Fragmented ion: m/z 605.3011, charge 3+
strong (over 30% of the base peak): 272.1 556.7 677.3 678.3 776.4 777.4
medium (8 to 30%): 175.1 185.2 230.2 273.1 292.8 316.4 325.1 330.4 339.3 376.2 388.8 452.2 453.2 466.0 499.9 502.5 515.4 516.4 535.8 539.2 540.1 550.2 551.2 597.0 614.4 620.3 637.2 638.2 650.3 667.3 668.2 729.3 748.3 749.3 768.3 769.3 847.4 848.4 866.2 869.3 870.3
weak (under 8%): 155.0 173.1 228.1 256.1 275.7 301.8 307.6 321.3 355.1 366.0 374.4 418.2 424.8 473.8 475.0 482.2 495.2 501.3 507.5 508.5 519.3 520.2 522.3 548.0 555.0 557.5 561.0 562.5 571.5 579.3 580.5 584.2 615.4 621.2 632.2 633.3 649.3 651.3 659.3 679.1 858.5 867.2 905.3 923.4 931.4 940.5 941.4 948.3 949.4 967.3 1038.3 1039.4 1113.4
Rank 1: [+229.1629]-TSTTGVATTQSPT[+79.9663]PR - 0.98
Chemical formula: C69[13C]4H126N20[15N]O30P; Intensity explained: 45%; Bonds covered: 11 of 14; Taxon: Homo sapiens; Residues the ladder does not order: T1-S2, T9-Q10, P12-T13
Marked peaks: 175.1: y1; 272.1: y2; 550.2: y4; 637.2: y5; 866.2: y7; 967.3: y8; 1038.3: y9; 418.2: b2; 519.3: b3; 620.3: b4; 677.3: b5; 339.3: b5^2+; 776.4: b6; 847.4: b7; 355.1: y3-98; 452.2: y4-98; 539.2: y5-98; 667.3: y6-98; 940.5: y9-98; 1039.4: y10-98; 501.3: b3-18; 659.3: b5-18; 466.0: b8-18^2+; 516.4: b9-18^2+; 748.3: y6-17 or a6; 621.2: b4 isotope; 638.2: y5 isotope; 678.3: b5 isotope; 867.2: y7 isotope

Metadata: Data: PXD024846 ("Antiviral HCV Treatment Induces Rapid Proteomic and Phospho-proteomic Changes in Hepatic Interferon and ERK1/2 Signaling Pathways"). In terms of species, the sample is from Homo sapiens. The instrument in this experiment was Orbitrap Fusion. Fragment masses are of low resolution, good to about 0.5 m/z.